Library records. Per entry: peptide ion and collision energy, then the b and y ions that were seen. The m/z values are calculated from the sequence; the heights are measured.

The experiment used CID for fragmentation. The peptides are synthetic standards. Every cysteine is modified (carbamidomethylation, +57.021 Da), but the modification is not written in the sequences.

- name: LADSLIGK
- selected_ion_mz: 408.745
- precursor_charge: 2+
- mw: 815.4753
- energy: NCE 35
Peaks
147.113; 2 <y1>
185.128; 36 <b2>
204.134; 6 <y2>
300.155; 4 <b3>
317.218; 4 <y3>
387.187; 1 <b4>
430.302; 2 <y4>
500.271; 3 <b5>
517.334; 6 <y5>
613.356; 5 <b6>
632.361; 100 <y6>
670.377; 1 <b7>
703.398; 28 <y7>

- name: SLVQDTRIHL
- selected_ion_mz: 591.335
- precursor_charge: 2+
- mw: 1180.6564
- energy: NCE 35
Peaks
201.123; 17 <b2>
269.161; 21 <y2>
300.192; 11 <b3>
320.200; 1 <y5^2>
382.245; 8 <y3>
400.717; 4 <b7^2>
428.250; 3 <b4>
441.743; 29 <y7^2>
457.259; 2 <b8^2>
491.277; 86 <y8^2>
525.788; 100 <b9^2>
538.346; 15 <y4>
543.277; 13 <b5>
547.819; 10 <y9^2>
639.394; 51 <y5>
644.325; 2 <b6>
754.421; 57 <y6>
800.426; 23 <b7>
882.479; 71 <y7>
913.510; 82 <b8>
981.548; 24 <y8>
1050.569; 3 <b9>

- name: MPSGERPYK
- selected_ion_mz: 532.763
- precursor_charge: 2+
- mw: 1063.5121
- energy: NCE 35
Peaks
229.101; 4 <b2>
316.133; 3 <b3>
407.229; 6 <y3>
418.717; 21 <y7^2>
459.711; 7 <b8^2>
467.243; 100 <y8^2>
502.197; 8 <b5>
563.330; 10 <y4>
658.298; 6 <b6>
692.373; 2 <y5>
749.394; 11 <y6>
836.426; 30 <y7>
918.414; 7 <b8>
933.479; 24 <y8>

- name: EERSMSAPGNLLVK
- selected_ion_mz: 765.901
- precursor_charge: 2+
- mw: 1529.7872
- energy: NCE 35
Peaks
246.181; 9 <y2>
259.092; 2 <b2>
359.265; 11 <y3>
415.194; 6 <b3>
444.698; 4 <b8^2>
449.771; 6 <y9^2>
472.349; 8 <y4>
473.208; 4 <b9^2>
502.226; 4 <b4>
515.292; 4 <y10^2>
530.230; 13 <b10^2>
558.808; 2 <y11^2>
586.392; 57 <y5>
633.266; 32 <b5>
636.858; 19 <y12^2>
643.414; 21 <y6>
692.848; 19 <b13^2>
701.380; 100 <y13^2>
720.298; 15 <b6>
740.466; 40 <y7>
791.335; 49 <b7>
811.504; 8 <y8>
888.388; 4 <b8>
898.536; 6 <y9>
945.409; 4 <b9>
1029.576; 4 <y10>
1059.452; 13 <b10>
1116.608; 8 <y11>
1172.536; 25 <b11>
1285.620; 43 <b12>
1384.689; 36 <b13>

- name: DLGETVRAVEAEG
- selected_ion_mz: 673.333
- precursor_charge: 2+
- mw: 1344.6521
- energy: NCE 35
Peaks
205.082; 2 <y2>
276.119; 4 <y3>
405.162; 8 <y4>
471.256; 2 <b9^2>
504.230; 2 <y5>
516.230; 3 <b5>
530.767; 1 <y10^2>
535.777; 4 <b10^2>
571.296; 20 <b11^2>
575.267; 2 <y6>
615.298; 5 <b6>
635.817; 100 <b12^2>
731.368; 7 <y7>
771.400; 5 <b7>
830.437; 8 <y8>
842.437; 5 <b8>
941.505; 40 <b9>
1070.548; 20 <b10>
1141.585; 18 <b11>

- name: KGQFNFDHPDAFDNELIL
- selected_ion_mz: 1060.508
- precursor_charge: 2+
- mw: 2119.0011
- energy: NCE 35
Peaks
722.362; 1 <b6>
760.334; 4 <b13^2>
817.355; 4 <b14^2>
837.389; 8 <b7>
881.876; 19 <b15^2>
903.920; 1 <y15^2>
938.418; 58 <b16^2>
974.448; 17 <b8>
994.961; 100 <b17^2>
996.460; 23 <y17^2>
1146.568; 6 <y10>
1186.528; 5 <b10>
1257.565; 3 <b11>
1283.627; 4 <y11>
1404.633; 3 <b12>
1519.660; 6 <b13>